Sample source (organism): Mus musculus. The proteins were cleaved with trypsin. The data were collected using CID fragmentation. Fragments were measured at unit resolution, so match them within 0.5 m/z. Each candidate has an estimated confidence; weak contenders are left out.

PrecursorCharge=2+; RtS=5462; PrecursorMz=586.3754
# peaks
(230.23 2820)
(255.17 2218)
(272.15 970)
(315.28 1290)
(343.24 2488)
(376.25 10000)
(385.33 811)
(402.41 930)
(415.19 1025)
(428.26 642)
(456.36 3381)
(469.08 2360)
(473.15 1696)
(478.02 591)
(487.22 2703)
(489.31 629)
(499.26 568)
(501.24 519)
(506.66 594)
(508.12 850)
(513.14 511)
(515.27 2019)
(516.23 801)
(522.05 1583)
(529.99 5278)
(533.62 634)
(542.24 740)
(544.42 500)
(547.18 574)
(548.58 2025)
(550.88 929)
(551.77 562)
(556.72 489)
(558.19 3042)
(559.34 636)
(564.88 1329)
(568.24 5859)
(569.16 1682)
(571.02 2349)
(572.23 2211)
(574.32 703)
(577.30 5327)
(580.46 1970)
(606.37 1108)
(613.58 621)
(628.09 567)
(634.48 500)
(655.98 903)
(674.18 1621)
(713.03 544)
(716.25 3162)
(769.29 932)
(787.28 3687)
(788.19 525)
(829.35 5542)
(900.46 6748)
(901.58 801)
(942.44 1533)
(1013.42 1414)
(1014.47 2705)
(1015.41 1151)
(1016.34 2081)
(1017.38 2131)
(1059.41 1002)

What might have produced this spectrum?
(+229.16)-LLMSLLPR
Confidence: 0.90
Other possibilities: n/a

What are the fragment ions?
272.15 -> y2+; 315.28 -> a1+; 343.24 -> b1+; 385.33 -> y3+; 415.19 -> y7++; 428.26 -> a2+; 456.36 -> b2+; 577.30 -> parent-H2O++; 674.18 -> b4+; 716.25 -> y6+; 769.29 -> b5-H2O+; 787.28 -> b5+; 788.19 -> b5+ isotope; 829.35 -> y7+; 900.46 -> b6+; 901.58 -> b6+ isotope